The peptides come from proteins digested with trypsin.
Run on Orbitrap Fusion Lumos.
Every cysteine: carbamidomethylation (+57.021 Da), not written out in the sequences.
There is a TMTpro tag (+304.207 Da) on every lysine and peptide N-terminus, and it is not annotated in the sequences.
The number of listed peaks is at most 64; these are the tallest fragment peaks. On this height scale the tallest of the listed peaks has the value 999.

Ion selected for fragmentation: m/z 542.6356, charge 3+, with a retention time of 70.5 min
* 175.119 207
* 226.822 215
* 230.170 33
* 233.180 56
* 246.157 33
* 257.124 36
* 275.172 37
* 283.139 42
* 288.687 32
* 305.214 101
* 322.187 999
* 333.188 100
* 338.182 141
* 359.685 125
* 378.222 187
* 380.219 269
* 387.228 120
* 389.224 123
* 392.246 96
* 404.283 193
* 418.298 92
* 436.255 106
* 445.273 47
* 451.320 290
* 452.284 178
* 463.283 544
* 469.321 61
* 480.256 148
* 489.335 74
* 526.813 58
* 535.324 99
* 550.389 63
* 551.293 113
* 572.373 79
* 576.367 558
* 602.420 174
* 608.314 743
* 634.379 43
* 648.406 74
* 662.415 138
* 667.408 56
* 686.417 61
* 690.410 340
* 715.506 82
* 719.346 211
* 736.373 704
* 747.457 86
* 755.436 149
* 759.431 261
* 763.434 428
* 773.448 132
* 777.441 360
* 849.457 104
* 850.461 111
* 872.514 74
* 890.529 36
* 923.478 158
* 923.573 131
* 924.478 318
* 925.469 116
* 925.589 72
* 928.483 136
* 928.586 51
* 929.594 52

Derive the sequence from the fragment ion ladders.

The precursor ion at m/z 542.6356 carries charge 3+, so its neutral mass is 1624.885 Da.

y ladder as read from the C-terminus, with water plus a proton (19.018) as the base:
y1 175.119: +156.101 = R
y2 246.157: +71.038 = A
y3 333.188: +87.031 = S
y4 480.256: +147.068 = F
y5 551.293: +71.037 = A
y6 608.314: +57.021 = G
y7 736.373: +128.059 = Q
y8 849.457: +113.084 = L/I
Step from the final y ion to the whole peptide (MH+): 776.44 = an unresolved gap

b series read N-terminus first; origin at a proton (1.007):
b1 392.246: +391.239 = S with the terminal +304.21
b2 463.283: +71.037 = A
b3 576.367: +113.084 = L/I
b4 690.410: +114.043 = N
b5 777.441: +87.031 = S
b6 890.529: +113.088 = L/I

The spectrum matches SALNSLQGAFSAR, whose calculated mass is 1624.886 Da. Note that the steps do not separate L from I.

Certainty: 99%
Peak annotations: y1+ = 175.119, y2+ = 246.157, y3+ = 333.188, y4+ = 480.256, y5+ = 551.293, y6+ = 608.314, y7+ = 736.373, y8+ = 849.457, b1+ = 392.246, b2+ = 463.283, b3+ = 576.367, b4+ = 690.410, b5+ = 777.441, b6+ = 890.529, y7-NH3+ = 719.346, y7-H2O++ = 359.685, b2-H2O+ = 445.273, b5-H2O+ = 759.431, b6-H2O+ = 872.514, a4+ = 662.415, int. QGA = 257.124, cleaved tag = 305.214, y8+ iso1 = 850.461